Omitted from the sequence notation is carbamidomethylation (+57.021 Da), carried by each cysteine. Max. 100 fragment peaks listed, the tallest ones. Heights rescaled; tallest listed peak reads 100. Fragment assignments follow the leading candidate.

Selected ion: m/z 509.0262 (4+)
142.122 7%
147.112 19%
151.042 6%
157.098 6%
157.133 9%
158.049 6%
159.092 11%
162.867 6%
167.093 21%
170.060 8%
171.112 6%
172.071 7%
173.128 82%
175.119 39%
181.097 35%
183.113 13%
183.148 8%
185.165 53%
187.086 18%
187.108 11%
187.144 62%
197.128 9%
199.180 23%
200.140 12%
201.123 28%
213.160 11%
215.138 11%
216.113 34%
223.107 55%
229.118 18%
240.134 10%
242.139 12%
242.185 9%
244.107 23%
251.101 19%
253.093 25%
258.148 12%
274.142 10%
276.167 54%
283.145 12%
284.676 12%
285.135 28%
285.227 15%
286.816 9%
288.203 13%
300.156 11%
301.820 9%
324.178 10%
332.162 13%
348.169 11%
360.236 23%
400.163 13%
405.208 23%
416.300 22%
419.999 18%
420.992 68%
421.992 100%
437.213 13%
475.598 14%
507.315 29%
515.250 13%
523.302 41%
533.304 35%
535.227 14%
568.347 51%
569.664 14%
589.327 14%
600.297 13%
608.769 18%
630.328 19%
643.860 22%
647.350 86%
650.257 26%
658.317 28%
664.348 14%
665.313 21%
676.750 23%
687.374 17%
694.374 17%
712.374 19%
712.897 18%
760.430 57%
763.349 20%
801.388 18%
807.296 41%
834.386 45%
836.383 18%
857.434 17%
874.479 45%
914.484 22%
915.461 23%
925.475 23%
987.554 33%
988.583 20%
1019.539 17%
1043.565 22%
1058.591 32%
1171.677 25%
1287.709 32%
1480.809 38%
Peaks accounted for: [(175.119, "y1 +R"), (276.167, "y2 +T"), (405.208, "y3 +E"), (533.304, "y4 +K"), (647.350, "y5 +N"), (324.178, "y5^2"), (760.430, "y6 +L"), (874.479, "y7 +N"), (987.554, "y8 +L"), (1058.591, "y9 +A"), (1171.677, "y10 +I"), (643.860, "y11^2 +D"), (213.160, "b2 +IV"), (258.148, "y4-H2O^2"), (630.328, "y5-NH3"), (857.434, "y7-NH3"), (185.165, "a2"), (300.156, "int DIA"), (400.163, "int FHD"), (437.213, "int HDIA"), (535.227, "int SYFH")]
Plausible peptides: {"IVSYFHDIALNLNKETR": 0.99}
PTMs: none
Chemical formula: C92H145N25O27
Theoretical neutral mass: 2032.0742 Da
Mass error: +0.7 ppm
Matched intensity: 27%
Cleavages seen: 12 of 16
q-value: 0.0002
Protein's organism: Candida albicans
Residues whose order the peaks leave open: I1-V2, S3-H6

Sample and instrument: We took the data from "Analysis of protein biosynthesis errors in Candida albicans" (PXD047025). The sample was obtained from Candida albicans. The sample: strain: T0; genotype: wild type; material: cells; medium: YPD; time: exponential phase (OD 1.0-1.5). Proteolysis: trypsin. Instrument | Q Exactive.